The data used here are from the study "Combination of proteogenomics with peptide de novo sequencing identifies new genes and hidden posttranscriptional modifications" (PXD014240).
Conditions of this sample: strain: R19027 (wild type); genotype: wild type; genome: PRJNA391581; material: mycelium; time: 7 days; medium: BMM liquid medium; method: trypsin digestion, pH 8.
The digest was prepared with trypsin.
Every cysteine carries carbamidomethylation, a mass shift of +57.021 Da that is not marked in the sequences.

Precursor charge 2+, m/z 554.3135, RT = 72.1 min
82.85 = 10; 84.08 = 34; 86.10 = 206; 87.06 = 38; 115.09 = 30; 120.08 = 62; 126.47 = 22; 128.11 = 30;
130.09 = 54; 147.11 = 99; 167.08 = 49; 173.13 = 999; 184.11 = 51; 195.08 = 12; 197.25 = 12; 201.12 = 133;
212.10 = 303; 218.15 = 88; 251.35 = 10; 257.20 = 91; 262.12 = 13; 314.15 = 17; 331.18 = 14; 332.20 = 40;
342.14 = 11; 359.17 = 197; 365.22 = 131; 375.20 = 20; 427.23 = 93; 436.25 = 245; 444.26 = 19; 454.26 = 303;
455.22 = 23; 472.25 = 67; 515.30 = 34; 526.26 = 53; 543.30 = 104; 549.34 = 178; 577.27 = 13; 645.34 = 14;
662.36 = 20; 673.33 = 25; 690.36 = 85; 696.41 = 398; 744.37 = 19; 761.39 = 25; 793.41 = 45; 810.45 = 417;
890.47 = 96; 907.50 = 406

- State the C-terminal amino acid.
  Lysine, written K.

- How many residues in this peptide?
  10 residues.

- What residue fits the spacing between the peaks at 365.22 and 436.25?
  For a gap of 71.03, the match is alanine (A), with residue mass 71.04.

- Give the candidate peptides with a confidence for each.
  SIPNFLAFAK
Match confidence: very high, 99%

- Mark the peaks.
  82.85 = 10 [unknown]; 84.08 = 34 [immonium K-NH3]; 86.10 = 206 [immonium L/I]; 87.06 = 38 [immonium N]; 115.09 = 30 [unknown]; 120.08 = 62 [immonium F]; 126.47 = 22 [unknown]; 128.11 = 30 [unknown];
130.09 = 54 [y1-NH3]; 147.11 = 99 [y1]; 167.08 = 49 [unknown]; 173.13 = 999 [a2]; 184.11 = 51 [PN-CO internal]; 195.08 = 12 [unknown]; 197.25 = 12 [unknown]; 201.12 = 133 [b2];
212.10 = 303 [PN internal]; 218.15 = 88 [y2]; 251.35 = 10 [unknown]; 257.20 = 91 [unknown]; 262.12 = 13 [NF internal]; 314.15 = 17 [unknown]; 331.18 = 14 [unknown]; 332.20 = 40 [FLA internal];
342.14 = 11 [unknown]; 359.17 = 197 [PNF internal]; 365.22 = 131 [y3]; 375.20 = 20 [NFL internal]; 427.23 = 93 [unknown]; 436.25 = 245 [y4]; 444.26 = 19 [unknown]; 454.26 = 303 [y8 2+];
455.22 = 23 [unknown]; 472.25 = 67 [IPNF internal]; 515.30 = 34 [unknown]; 526.26 = 53 [unknown]; 543.30 = 104 [unknown]; 549.34 = 178 [y5]; 577.27 = 13 [unknown]; 645.34 = 14 [unknown];
662.36 = 20 [unknown]; 673.33 = 25 [unknown]; 690.36 = 85 [PNFLAF internal]; 696.41 = 398 [y6]; 744.37 = 19 [unknown]; 761.39 = 25 [unknown]; 793.41 = 45 [unknown]; 810.45 = 417 [y7];
890.47 = 96 [b8]; 907.50 = 406 [y8]

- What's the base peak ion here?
  Ion: a2. m/z: 173.13. Corresponds to the first 2 residues (SI), charge 1+, minus CO.